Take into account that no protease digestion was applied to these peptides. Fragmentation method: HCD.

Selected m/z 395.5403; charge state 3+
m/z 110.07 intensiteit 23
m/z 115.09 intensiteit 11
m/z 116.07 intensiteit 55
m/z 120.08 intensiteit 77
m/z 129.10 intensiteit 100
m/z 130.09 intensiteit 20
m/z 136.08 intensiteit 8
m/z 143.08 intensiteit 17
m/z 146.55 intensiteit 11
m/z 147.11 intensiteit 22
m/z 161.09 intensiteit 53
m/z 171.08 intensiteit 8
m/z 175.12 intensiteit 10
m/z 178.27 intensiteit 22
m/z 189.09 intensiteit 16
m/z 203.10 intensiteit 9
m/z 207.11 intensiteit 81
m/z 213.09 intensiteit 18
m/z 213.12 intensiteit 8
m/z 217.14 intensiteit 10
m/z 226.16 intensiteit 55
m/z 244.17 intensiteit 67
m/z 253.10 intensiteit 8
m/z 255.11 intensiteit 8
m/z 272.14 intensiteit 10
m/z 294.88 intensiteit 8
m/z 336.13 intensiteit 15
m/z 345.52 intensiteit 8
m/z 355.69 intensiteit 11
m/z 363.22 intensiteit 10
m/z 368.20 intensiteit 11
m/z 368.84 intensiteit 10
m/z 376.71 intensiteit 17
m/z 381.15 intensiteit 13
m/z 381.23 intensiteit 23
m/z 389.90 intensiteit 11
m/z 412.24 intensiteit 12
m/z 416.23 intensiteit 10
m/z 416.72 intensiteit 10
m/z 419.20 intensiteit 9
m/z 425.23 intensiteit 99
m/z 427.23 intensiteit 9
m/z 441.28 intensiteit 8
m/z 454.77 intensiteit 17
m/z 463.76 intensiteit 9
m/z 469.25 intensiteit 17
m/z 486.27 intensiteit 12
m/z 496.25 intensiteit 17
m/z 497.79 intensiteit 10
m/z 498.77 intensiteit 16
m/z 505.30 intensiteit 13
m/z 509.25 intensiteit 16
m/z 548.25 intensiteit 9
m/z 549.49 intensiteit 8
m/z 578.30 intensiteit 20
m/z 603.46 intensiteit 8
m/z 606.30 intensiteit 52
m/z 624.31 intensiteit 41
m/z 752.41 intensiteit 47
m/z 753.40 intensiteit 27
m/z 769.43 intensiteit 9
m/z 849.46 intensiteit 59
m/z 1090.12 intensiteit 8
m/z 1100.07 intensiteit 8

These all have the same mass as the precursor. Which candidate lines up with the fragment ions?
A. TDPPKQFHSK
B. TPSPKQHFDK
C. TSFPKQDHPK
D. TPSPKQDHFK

C: TSFPKQDHPK.

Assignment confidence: 0.99
Labelled peaks: [(110.07, "imm(H)"), (120.08, "imm(F)"), (129.10, "y1-H2O+"), (130.09, "y1-NH3+"), (147.11, "y1+"), (161.09, "a2+"), (171.08, "b2-H2O+"), (189.09, "b2+"), (226.16, "y2-H2O+"), (244.17, "y2+"), (253.10, "internal-DH"), (363.22, "y3-H2O+"), (376.71, "y6++"), (381.15, "internal-QDH"), (381.23, "y3+"), (416.23, "y7-H2O++"), (416.72, "y7-NH3++"), (425.23, "y7++"), (496.25, "y4+"), (498.77, "y8++"), (509.25, "internal-KQDH"), (606.30, "y5-H2O+"), (624.31, "y5+"), (752.41, "y6+"), (849.46, "y7+")]